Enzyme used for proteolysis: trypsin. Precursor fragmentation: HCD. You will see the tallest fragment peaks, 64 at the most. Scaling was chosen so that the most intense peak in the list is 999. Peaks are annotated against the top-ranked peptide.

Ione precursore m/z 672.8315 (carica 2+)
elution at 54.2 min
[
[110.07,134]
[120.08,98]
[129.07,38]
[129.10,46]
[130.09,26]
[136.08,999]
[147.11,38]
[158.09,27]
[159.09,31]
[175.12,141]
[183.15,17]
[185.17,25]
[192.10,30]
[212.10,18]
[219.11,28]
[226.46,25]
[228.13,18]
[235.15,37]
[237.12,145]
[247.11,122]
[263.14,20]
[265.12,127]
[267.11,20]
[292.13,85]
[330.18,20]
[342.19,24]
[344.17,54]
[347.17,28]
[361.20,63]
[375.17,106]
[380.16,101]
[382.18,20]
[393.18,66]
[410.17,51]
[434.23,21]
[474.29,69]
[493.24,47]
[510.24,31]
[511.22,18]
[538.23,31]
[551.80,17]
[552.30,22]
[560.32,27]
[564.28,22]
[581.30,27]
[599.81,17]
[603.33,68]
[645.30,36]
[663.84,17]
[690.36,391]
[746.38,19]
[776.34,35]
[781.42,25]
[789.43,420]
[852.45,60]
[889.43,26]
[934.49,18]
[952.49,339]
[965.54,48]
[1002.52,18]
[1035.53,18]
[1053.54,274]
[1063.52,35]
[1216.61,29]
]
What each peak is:
129.07  b2
136.08  imm Y
158.09  y1-NH3
159.09  imm W
175.12  y1
235.15  internal-YV-CO
237.12  internal-YT-CO
247.11  internal-YT-H2O
263.14  internal-YV
265.12  internal-YT
292.13  b3
344.17  y2-NH3
361.20  y2
375.17  b4-H2O
393.18  b4
474.29  y3
538.23  b5-H2O
599.81  y9-H2O++
603.33  y4
690.36  y5
789.43  y6
934.49  y7-H2O
952.49  y7
1035.53  y8-H2O
1053.54  y8
1216.61  y9
What it could be:
1. GAYTYVSELWR [very strong]
Monoisotopic mass: 1343.6510 Da | Explained intensity: 74% | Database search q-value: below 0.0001